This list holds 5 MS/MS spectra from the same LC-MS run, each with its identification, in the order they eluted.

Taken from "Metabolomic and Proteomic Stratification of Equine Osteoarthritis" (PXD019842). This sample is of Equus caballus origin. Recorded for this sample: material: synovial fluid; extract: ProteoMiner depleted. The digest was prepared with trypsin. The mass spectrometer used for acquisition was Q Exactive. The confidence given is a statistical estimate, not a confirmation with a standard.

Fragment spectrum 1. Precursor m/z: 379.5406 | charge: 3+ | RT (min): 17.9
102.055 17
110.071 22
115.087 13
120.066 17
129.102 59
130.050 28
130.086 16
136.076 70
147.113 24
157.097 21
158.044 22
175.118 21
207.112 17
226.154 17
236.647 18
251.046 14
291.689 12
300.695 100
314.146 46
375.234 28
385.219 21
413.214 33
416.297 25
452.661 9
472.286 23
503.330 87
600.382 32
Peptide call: TGYGSAPSKLR
Chance of being right: 90%
Could also be: n/a
What each peak is: {"175.118": "y1", "416.297": "y3", "503.330": "y4", "600.382": "y5", "300.695": "y5++", "291.689": "y5-H2O++", "136.076": "immonium Y"}

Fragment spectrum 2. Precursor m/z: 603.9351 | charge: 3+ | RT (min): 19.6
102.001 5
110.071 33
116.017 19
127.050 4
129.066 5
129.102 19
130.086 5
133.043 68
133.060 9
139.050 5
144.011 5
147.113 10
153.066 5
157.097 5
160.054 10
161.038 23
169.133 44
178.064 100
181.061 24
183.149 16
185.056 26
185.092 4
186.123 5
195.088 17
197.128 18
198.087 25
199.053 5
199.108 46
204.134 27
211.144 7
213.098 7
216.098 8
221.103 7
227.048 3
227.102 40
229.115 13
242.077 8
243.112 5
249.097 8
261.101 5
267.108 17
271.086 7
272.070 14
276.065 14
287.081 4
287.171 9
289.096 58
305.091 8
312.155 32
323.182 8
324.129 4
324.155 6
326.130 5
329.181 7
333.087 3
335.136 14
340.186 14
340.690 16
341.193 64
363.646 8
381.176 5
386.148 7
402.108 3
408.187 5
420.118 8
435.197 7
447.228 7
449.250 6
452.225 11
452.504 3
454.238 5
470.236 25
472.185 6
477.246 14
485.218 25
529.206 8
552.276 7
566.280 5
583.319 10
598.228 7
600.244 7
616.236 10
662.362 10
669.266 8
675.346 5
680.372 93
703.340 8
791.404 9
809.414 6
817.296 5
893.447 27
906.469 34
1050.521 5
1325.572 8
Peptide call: C[+57.0215]QPVDC[+57.0215]GSPEPIEHGK
Chance of being right: 99%
Could also be: n/a
What each peak is: {"147.113": "y1", "204.134": "y2", "341.193": "y3", "470.236": "y4", "583.319": "y5", "680.372": "y6", "340.690": "y6++", "809.414": "y7", "906.469": "y8", "1050.521": "y10", "1325.572": "y12", "289.096": "b2", "386.148": "b3", "485.218": "b4", "600.244": "b5", "817.296": "b7", "129.102": "y1-H2O", "130.086": "y1-NH3", "186.123": "y2-H2O", "323.182": "y3-H2O", "452.225": "y4-H2O", "662.362": "y6-H2O", "791.404": "y7-H2O", "271.086": "b2-H2O", "272.070": "b2-NH3", "133.043": "a1", "261.101": "a2", "287.081": "int. C[+57.0215]GS-H2O", "305.091": "int. C[+57.0215]GS", "312.155": "int. PVD", "324.129": "int. EHG", "324.155": "int. PEP", "333.087": "int. DC[+57.0215]G", "340.186": "int. EPI", "420.118": "int. DC[+57.0215]GS", "472.185": "int. PVDC[+57.0215]", "477.246": "int. PIEH", "529.206": "int. PVDC[+57.0215]G", "566.280": "int. PEPIE", "616.236": "int. PVDC[+57.0215]GS", "703.340": "int. PEPIEH", "110.071": "immonium H"}

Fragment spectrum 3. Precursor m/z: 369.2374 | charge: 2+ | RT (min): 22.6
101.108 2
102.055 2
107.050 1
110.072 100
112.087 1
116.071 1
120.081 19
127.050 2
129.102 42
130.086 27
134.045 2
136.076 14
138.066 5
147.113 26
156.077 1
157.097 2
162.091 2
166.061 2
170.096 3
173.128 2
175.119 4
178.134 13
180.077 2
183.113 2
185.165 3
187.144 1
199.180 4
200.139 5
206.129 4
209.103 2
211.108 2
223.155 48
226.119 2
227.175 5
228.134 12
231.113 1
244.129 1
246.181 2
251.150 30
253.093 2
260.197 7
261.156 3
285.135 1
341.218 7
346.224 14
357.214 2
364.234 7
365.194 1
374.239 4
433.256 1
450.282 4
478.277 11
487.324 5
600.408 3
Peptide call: HLLLGGK
Chance of being right: 98%
Could also be: n/a
What each peak is: {"147.113": "y1", "261.156": "y3", "374.239": "y4", "487.324": "y5", "600.408": "y6", "251.150": "b2", "364.234": "b3", "129.102": "y1-H2O", "130.086": "y1-NH3", "244.129": "y3-NH3", "357.214": "y4-NH3", "346.224": "b3-H2O", "223.155": "a2", "199.180": "int. LL-CO", "227.175": "int. LL", "228.134": "int. LGG", "341.218": "int. LLGG", "101.108": "immonium K", "110.072": "immonium H"}

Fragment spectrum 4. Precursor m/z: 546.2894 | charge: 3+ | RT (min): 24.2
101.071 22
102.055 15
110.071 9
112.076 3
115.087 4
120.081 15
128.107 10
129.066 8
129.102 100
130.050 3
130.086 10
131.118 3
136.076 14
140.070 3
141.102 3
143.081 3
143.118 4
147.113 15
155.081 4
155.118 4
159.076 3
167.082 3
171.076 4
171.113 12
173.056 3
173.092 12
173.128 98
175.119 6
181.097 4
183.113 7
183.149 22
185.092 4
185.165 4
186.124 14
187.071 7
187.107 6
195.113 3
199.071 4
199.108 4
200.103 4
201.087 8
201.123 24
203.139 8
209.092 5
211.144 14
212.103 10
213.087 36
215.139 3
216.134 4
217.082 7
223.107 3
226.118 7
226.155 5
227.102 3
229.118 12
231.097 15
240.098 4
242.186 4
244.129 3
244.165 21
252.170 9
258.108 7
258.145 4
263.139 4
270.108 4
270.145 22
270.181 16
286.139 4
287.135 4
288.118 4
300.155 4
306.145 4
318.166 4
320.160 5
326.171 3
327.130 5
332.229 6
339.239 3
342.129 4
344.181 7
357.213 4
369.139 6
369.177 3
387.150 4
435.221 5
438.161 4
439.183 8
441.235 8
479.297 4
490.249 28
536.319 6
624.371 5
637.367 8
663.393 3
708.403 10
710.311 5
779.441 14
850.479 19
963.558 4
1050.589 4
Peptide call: TVEGAESIAAATGFGKK
Chance of being right: 99%
Could also be: n/a
What each peak is: {"147.113": "y1", "332.229": "y3", "479.297": "y4", "536.319": "y5", "637.367": "y6", "708.403": "y7", "779.441": "y8", "850.479": "y9", "963.558": "y10", "1050.589": "y11", "201.123": "b2", "129.102": "y1-H2O", "130.086": "y1-NH3", "183.113": "b2-H2O", "369.177": "b4-H2O", "173.128": "a2", "226.118": "int. AAT-H2O", "240.098": "int. EGA-H2O", "244.129": "int. AAT", "258.108": "int. EGA", "270.108": "int. AES-H2O", "286.139": "int. VEG", "288.118": "int. AES", "306.145": "int. TGF", "387.150": "int. EGAE", "102.055": "immonium E", "120.081": "immonium F"}

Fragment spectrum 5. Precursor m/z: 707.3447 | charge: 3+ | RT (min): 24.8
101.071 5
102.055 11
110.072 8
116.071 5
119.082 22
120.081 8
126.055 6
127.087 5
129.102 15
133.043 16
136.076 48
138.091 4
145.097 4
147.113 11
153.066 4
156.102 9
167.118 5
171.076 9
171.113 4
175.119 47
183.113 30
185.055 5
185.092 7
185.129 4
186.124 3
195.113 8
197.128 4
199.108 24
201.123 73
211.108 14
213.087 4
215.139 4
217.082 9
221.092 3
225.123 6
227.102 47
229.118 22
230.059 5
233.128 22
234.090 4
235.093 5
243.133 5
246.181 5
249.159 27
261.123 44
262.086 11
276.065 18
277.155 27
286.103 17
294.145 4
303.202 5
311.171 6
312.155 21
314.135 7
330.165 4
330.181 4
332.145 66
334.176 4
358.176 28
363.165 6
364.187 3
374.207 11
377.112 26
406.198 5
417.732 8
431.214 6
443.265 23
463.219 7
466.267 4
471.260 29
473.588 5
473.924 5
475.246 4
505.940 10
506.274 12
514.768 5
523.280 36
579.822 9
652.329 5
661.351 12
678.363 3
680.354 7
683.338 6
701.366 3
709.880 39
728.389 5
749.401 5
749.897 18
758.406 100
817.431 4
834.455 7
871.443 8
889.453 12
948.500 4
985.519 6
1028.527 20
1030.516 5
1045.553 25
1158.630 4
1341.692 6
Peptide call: EVTC[+57.0215]DPPYIPNGVYSPRR
Chance of being right: 99%
Could also be: n/a
What each peak is: {"175.119": "y1", "678.363": "y5", "834.455": "y7", "417.732": "y7++", "948.500": "y8", "1045.553": "y9", "523.280": "y9++", "1158.630": "y10", "579.822": "y10++", "661.351": "y11++", "709.880": "y12++", "758.406": "y13++", "229.118": "b2", "330.165": "b3", "817.431": "y7-NH3", "1028.527": "y9-NH3", "514.768": "y9-NH3++", "701.366": "y12-NH3++", "749.401": "y13-H2O++", "749.897": "y13-NH3++", "211.108": "b2-H2O", "312.155": "b3-H2O", "102.055": "a1", "201.123": "a2", "358.176": "int. PPY", "374.207": "int. PYI", "377.112": "int. TC[+57.0215]D", "471.260": "int. PPYI", "133.043": "immonium C(cam)", "136.076": "immonium Y"}